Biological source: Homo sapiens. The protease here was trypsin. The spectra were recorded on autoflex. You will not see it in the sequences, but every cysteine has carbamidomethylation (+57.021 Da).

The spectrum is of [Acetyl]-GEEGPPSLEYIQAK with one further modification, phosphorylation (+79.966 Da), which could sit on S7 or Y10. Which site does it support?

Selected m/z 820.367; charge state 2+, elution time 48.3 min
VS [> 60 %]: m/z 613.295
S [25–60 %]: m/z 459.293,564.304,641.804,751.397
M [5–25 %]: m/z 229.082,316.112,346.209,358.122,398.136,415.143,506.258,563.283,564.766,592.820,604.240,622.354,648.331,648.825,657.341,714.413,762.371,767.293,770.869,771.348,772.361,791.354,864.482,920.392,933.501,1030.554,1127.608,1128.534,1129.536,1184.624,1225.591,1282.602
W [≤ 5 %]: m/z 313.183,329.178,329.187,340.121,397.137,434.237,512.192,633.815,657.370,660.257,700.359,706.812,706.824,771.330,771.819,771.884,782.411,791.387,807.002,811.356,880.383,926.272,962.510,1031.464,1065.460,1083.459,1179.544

With the modification at S7, the peptide reads [Acetyl]-GEEGPPS[Phospho]LEYIQAK. y5 at 622.354, y6 at 751.397 and y7 at 864.482: consistent with S7, not with Y10.

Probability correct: 99%
Interpreted peaks: 346.209 y3 | 459.293 y4 | 622.354 y5 | 751.397 y6 | 864.482 y7 | 1031.464 y8 | 1128.534 y9 | 564.766 y9^2 | 1225.591 y10 | 613.295 y10^2 | 1282.602 y11 | 641.804 y11^2 | 229.082 b2 | 358.122 b3 | 415.143 b4 | 512.192 b5 | 329.178 y3-17 | 933.501 y8-98 | 1030.554 y9-98 | 1127.608 y10-98 | 564.304 y10-98^2 | 1184.624 y11-98 | 592.820 y11-98^2 | 657.341 y12-98^2 | 397.137 b4-18 | 791.354 b8-98 | 920.392 b9-98 | 1083.459 b10-98 | 811.356 prec-18^2 | 313.183 internal-IQA | 316.112 internal-EEG | 604.240 internal-PPS[Phospho]LE | 1129.536 y9 iso1